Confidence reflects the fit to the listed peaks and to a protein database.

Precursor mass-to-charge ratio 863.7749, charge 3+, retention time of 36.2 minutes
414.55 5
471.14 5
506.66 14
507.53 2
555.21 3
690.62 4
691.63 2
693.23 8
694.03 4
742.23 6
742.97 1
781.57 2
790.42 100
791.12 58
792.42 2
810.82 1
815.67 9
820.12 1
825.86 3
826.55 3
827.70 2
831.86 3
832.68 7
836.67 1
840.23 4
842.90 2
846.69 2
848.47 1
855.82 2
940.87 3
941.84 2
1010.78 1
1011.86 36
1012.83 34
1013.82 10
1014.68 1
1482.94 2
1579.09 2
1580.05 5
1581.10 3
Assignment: [TMTpro]-SGLQHLAPPPPTPGAPC[Carbamidomethyl]SESER (confidence 90%)
Modified residues: a TMTpro tag on the N-terminus and carbamidomethylation on C17; Precursor error: +2.0 ppm; Cleavages seen: 6 of 21; From protein: Diacylglycerol kinase zeta (DGKZ, Q13574); Residues: 60-81; Species: Homo sapiens; Residues the ladder does not order: S1-Q4, P10-R22
Fragment annotation:
| m/z | ion |
|---|---|
| 414.55 | b(5) 2+ |
| 471.14 | b(6) 2+ |
| 506.66 | b(7) 2+ |
| 555.21 | b(8) 2+ |
| 690.62 | b(4) |
| 691.63 | b(4) M+1 |
| 693.23 | y(13) 2+ |
| 825.86 | y(16) 2+ |
| 846.69 | y(7)-H2O |
| 940.87 | b(6) |
| 941.84 | b(6) M+1 |
| 1011.86 | b(7) |
| 1482.94 | b(12)-H2O |
| 1580.05 | b(13)-H2O |

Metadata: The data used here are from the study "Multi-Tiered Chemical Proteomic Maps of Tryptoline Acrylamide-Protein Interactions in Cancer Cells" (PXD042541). Material from Homo sapiens was analysed. Sample details: strain: Ramos; material: cells. The proteins had been digested by trypsin. For these spectra the fragmentation method was CID. Expect fragment mass errors of up to 0.5 m/z.